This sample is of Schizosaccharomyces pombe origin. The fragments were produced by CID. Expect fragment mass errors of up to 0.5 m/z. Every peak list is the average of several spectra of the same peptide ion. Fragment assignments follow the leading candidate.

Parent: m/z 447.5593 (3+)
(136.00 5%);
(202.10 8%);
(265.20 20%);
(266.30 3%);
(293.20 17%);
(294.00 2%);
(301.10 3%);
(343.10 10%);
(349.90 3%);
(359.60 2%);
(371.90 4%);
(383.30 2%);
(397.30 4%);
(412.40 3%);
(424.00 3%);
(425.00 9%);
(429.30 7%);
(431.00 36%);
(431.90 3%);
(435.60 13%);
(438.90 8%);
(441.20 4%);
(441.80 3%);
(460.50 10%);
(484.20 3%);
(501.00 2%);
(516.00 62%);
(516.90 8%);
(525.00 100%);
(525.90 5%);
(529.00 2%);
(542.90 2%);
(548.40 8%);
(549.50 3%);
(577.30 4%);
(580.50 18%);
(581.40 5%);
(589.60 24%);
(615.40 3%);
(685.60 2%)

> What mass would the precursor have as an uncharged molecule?
Neutral mass: 1339.656 Da; formula: (m/z − 1.00728) × 3.

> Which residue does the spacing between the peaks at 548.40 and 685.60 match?
Peak-to-peak difference 137.20; matches histidine (H), residue mass 137.06.

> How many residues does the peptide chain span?
A total of 10 residues.

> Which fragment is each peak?
435.60 = y3 +FLR; 548.40 = y4 +L; 685.60 = y5 +H; 343.10 = y5++; 425.00 = y6++ +Y; 460.50 = y7++ +A; 525.00 = y8++ +E; 589.60 = y9++ +E; 293.20 = b2 +YE; 397.30 = b6++; 516.00 = y8-H2O++; 580.50 = y9-H2O++; 265.20 = a2; 549.50 = y4 M+1

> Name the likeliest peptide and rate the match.
YEEAYHLFLR
Estimated probability: 99%
Next best: none

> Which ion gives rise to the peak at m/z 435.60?
At m/z 435.60 the ion is y3, which denotes the last 3 residues (FLR), charge 1+.

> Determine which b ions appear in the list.
b2 and b6.

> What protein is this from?
Uncharacterized Sel1-like repeat-containing protein C1B3.10c (SPAC1B3.10c, O13875), residues 426 to 435.

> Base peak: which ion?
Identity of m/z 525.00: y8++ - the last 8 residues (EAYHLFLR), charge 2+.